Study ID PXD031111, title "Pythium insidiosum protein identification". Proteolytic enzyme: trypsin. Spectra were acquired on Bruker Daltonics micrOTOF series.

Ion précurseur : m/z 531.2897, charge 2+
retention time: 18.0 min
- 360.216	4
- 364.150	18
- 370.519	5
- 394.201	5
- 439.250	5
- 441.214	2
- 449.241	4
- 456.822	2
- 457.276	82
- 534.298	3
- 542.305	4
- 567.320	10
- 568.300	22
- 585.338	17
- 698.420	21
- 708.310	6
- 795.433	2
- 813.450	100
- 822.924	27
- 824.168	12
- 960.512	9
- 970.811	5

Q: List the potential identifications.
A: TFDIQPGGVK (0.99)

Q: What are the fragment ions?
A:
ion	m/z
y5	457.276
y6	585.338
y7	698.420
y8	813.450
y9	960.512
b3	364.150
y6-NH3	568.300
y8-H2O	795.433

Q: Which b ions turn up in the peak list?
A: b3.